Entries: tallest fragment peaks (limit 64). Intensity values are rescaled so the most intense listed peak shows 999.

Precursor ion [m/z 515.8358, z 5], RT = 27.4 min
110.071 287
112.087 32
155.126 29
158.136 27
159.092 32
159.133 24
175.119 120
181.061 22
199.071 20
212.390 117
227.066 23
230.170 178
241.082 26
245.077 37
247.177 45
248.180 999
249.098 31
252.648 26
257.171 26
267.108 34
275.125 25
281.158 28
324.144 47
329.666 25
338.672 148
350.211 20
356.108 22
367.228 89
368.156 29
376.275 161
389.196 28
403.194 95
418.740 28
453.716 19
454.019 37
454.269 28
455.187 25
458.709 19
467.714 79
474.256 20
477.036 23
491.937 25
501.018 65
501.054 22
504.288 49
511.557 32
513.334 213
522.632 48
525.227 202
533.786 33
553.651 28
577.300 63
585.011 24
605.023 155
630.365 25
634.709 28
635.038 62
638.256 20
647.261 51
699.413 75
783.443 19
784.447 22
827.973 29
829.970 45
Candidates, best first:
* [+229.1629]-HHGDEEDEDESTEHWHK[+229.1629], 0.99
Elemental formula: C103[13C]8H157N29[15N]2O40 | Share of listed intensity explained: 49% | Cleavages seen: 14 of 16 | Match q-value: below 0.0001 | Precursor neutral mass: 2574.143 Da
Marked peaks:
110.07  immonium H
159.09  immonium W
227.07  int DE-H2O
230.17  cleaved tag
245.08  int DE
249.10  int EH-H2O
252.65  b2^2+
257.17  y2^2+
267.11  int EH
281.16  b3^2+
324.14  int HW
329.67  b4-H2O^2+
338.67  b4^2+
350.21  y3^2+
367.23  b1
368.16  int TEH
376.28  y1
403.19  b5^2+
418.74  y4^2+
455.19  int STEH
458.71  b6-H2O^2+
467.71  b6^2+
474.26  y5-H2O^2+
504.29  b2
513.33  y2
525.23  b7^2+
533.79  y6^2+
577.30  y7^2+
638.26  b9-H2O^2+
647.26  b9^2+
699.41  y3

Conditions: Species of origin: Equus caballus. Recorded for this sample: strain: Thoroughbred; material: gluteus medius muscle; mixed groups: 5 RER-susceptible and 5 control horses in one TMT11 multiplex. Protease used: trypsin. Acquired on Q Exactive HF.